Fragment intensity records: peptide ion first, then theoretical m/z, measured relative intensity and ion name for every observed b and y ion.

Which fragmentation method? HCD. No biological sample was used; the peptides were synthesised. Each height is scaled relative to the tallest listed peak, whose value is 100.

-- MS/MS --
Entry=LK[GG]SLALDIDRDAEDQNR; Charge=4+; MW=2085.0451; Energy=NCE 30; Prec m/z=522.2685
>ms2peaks
175.119 4 [y1], 289.162 2 [y2], 356.229 1 [b2], 370.737 1 [b6(2+)],
417.220 11 [y3], 443.261 3 [b3], 502.231 8 [y8(2+)], 532.247 9 [y4],
542.306 4 [b9(2+)], 556.345 5 [b4], 559.745 26 [y9(2+)], 616.287 45 [y10(2+)],
627.382 35 [b5], 658.328 2 [y16(3+)], 661.290 2 [y5], 673.800 100 [y11(2+)],
730.342 26 [y12(2+)], 732.327 3 [y6], 740.466 10 [b6], 765.861 9 [y13(2+)],
847.354 2 [y7], 855.493 4 [b7]

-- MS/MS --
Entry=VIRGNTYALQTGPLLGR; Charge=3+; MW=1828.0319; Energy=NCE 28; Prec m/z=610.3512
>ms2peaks
175.119 2 [y1], 232.140 15 [y2], 278.184 14 [y5(2+)], 306.695 3 [y6(2+)],
321.190 2 [b6(2+)], 345.224 10 [y3], 357.219 4 [y7(2+)], 369.261 2 [b3],
402.722 7 [b7(2+)], 421.248 3 [y8(2+)], 438.240 17 [b8(2+)], 458.309 4 [y4],
477.790 2 [y9(2+)], 494.782 5 [b9(2+)], 540.325 3 [b5], 555.361 43 [y5],
558.812 4 [b10(2+)], 609.336 7 [b11(2+)], 612.383 73 [y6], 641.373 18 [b6],
713.430 89 [y7], 804.436 22 [b7], 841.489 47 [y8], 875.473 100 [b8],
954.573 12 [y9], 988.557 34 [b9], 1025.610 5 [y10], 1116.616 7 [b10],
1274.685 2 [b12]

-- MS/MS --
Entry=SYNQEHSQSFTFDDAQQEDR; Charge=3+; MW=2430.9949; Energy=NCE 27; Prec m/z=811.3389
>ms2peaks
175.119 15 [y1], 251.103 15 [b2], 290.146 16 [y2], 338.156 4 [y5(2+)],
365.146 4 [b3], 373.675 3 [y6(2+)], 419.188 23 [y3], 487.702 4 [b8(2+)],
488.702 3 [y8(2+)], 493.204 3 [b4], 531.218 11 [b9(2+)], 547.247 49 [y4],
562.236 17 [y9(2+)], 604.752 8 [b10(2+)], 612.760 10 [y10(2+)], 622.247 3 [b5],
655.276 25 [b11(2+)], 675.306 46 [y5], 686.294 2 [y11(2+)], 728.810 4 [b12(2+)],
729.810 2 [y12(2+)], 746.343 43 [y6], 759.306 8 [b6], 786.323 6 [b13(2+)],
843.837 7 [b14(2+)], 846.338 6 [b7], 861.370 57 [y7], 879.356 4 [b15(2+)],
905.885 3 [y15(2+)], 943.385 2 [b16(2+)], 970.406 3 [y16(2+)], 974.396 18 [b8],
976.397 100 [y8], 1007.414 2 [b17(2+)], 1034.436 4 [y17(2+)], 1061.428 22 [b9],
1091.457 22 [y18(2+)], 1123.465 61 [y9], 1208.497 21 [b10], 1224.513 41 [y10],
1309.544 15 [b11], 1371.581 4 [y11], 1456.613 2 [b12], 1458.613 4 [y12],
1571.640 2 [b13], 1686.667 2 [b14], 1757.704 1 [b15]

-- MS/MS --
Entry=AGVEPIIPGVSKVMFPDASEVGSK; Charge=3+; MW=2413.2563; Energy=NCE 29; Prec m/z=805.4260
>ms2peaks
147.113 6 [y1], 228.134 25 [b3], 234.145 3 [y2], 291.166 5 [y3],
357.177 16 [b4], 390.235 6 [y4], 445.217 7 [y9(2+)], 518.751 3 [y10(2+)],
567.314 7 [b6], 606.309 2 [y6], 677.346 10 [y7], 680.398 8 [b7],
741.369 6 [y14(2+)], 763.426 3 [b15(2+)], 790.903 3 [y15(2+)], 819.414 3 [y16(2+)],
867.940 100 [y17(2+)], 889.426 30 [y9], 924.482 22 [y18(2+)], 948.500 3 [b19(2+)],
1029.551 57 [y20(2+)], 1036.495 16 [y10], 1094.072 7 [y21(2+)], 1167.535 14 [y11],
1266.604 9 [y12], 1394.698 2 [y13], 1481.730 5 [y14], 1734.873 8 [y17]

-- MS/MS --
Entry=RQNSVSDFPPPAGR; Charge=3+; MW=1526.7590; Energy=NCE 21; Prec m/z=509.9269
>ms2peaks
175.119 1 [y1], 243.625 2 [b4(2+)], 249.145 5 [y5(2+)], 293.159 7 [b5(2+)],
297.672 100 [y6(2+)], 336.675 3 [b6(2+)], 371.206 8 [y7(2+)], 394.188 10 [b7(2+)],
399.210 3 [b3], 400.230 8 [y4], 467.723 11 [b8(2+)], 486.242 5 [b4],
497.283 56 [y5], 516.249 7 [b9(2+)], 585.310 12 [b5], 594.336 75 [y6],
672.342 4 [b6], 677.331 8 [b13(2+)], 741.404 3 [y7], 787.369 60 [b7],
856.431 2 [y8], 934.438 61 [b8], 943.463 3 [y9]

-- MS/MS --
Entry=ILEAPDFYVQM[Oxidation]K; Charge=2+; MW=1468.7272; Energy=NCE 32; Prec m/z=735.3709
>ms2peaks
147.113 3 [y1], 227.175 100 [b2], 294.148 12 [y2], 356.218 48 [b3],
422.207 19 [y3], 427.255 9 [b4], 521.275 22 [y4], 522.247 38 [y8(2+)],
557.766 10 [y9(2+)], 622.287 10 [y10(2+)], 684.339 16 [y5], 831.407 19 [y6],
946.434 11 [y7], 1043.487 76 [y8], 1114.524 19 [y9], 1243.566 19 [y10],
1356.650 3 [y11]

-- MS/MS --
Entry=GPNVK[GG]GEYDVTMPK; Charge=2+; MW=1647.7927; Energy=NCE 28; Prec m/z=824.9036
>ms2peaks
147.113 13 [y1], 244.166 74 [y2], 269.124 27 [b3], 368.193 27 [b4],
375.206 14 [y3], 476.254 6 [y4], 575.322 8 [y5], 610.331 29 [b5],
641.311 8 [y10(2+)], 690.845 24 [y11(2+)], 796.395 30 [b7], 853.412 17 [y7],
982.455 9 [y8], 1039.476 100 [y9], 1274.601 19 [b11], 1281.614 66 [y10],
1380.683 18 [y11], 1405.642 30 [b12], 1494.726 8 [y12]

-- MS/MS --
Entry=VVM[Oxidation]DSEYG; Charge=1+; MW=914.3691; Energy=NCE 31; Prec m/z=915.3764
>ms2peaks
199.144 77 [b2], 239.103 28 [y2], 346.180 100 [b3], 461.206 86 [b4],
548.238 56 [b5], 677.281 55 [b6], 840.344 10 [b7]